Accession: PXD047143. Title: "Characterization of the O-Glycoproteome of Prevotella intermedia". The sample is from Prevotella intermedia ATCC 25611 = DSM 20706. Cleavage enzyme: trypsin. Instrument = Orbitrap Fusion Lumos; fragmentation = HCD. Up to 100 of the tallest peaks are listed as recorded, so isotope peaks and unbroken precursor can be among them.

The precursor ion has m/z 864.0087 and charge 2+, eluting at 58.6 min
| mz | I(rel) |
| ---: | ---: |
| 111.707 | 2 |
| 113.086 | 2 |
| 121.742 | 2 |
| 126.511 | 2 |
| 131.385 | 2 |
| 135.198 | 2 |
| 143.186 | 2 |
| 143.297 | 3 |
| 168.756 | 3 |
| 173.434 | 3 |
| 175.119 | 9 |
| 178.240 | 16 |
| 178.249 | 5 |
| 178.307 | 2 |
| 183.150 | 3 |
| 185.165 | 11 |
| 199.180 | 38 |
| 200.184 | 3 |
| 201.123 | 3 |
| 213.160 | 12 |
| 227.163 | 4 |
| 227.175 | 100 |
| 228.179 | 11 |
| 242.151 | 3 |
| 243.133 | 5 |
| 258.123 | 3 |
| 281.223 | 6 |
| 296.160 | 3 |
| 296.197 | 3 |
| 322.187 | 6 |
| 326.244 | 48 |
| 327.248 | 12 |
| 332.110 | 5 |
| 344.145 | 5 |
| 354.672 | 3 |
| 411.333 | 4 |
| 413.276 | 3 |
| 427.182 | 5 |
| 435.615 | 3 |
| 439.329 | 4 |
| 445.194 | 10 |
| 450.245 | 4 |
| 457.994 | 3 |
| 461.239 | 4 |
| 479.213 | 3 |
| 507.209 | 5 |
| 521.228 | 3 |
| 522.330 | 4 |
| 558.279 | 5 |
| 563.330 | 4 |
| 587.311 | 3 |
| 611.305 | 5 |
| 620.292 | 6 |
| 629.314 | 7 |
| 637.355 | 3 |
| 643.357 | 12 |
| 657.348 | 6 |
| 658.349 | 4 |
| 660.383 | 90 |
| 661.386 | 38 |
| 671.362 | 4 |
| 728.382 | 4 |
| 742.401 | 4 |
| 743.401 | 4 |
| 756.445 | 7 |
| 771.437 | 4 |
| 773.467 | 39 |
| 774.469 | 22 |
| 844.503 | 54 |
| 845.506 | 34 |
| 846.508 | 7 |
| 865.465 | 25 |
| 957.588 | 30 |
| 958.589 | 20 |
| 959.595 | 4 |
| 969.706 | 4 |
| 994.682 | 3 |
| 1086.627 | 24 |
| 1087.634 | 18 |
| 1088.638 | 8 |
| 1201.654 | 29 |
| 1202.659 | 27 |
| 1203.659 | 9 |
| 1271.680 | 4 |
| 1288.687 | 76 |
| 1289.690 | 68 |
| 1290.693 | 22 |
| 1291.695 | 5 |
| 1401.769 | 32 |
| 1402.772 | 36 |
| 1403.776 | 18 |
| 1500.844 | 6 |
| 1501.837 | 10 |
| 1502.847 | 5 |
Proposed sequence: LLVISDELALPLGAFR
Chance of being right: 99%
Precursor error: -0.0 ppm | Matched intensity: 84% | Bond coverage: 13 of 15 | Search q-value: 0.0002 | Protein: Peptidyl-tRNA hydrolase (pth, A0A2G8I5I4) | Location: 87-102 | Organism: Prevotella intermedia
Ion assignments: 175.119 = y1+, 322.187 = y2+, 450.245 = y4+, 563.330 = y5+, 660.383 = y6+, 773.467 = y7+, 844.503 = y8+, 957.588 = y9+, 1086.627 = y10+, 1201.654 = y11+, 1288.687 = y12+, 1401.769 = y13+, 1500.844 = y14+, 227.175 = b2+, 326.244 = b3+, 439.329 = b4+, 643.357 = y6-NH3+, 756.445 = y7-NH3+, 199.180 = a2+, 411.333 = a4+, 185.165 = int(LV-CO), 201.123 = int(IS), 213.160 = int(LV), 242.151 = int(LGA), 243.133 = int(EL), 332.110 = int(SDE), 413.276 = int(LVIS), 445.194 = int(ISDE), 200.184 = a2+ isotope, 228.179 = b2+ isotope, 327.248 = b3+ isotope, 661.386 = y6+ isotope, 774.469 = y7+ isotope, 845.506 = y8+ isotope, 846.508 = y8+ 2nd isotope, 958.589 = y9+ isotope, 959.595 = y9+ 2nd isotope, 1087.634 = y10+ isotope, 1088.638 = y10+ 2nd isotope, 1202.659 = y11+ isotope, 1203.659 = y11+ 2nd isotope, 1289.690 = y12+ isotope, 1290.693 = y12+ 2nd isotope, 1291.695 = y12+ 3rd isotope, 1402.772 = y13+ isotope, 1403.776 = y13+ 2nd isotope, 1501.837 = y14+ isotope, 1502.847 = y14+ 2nd isotope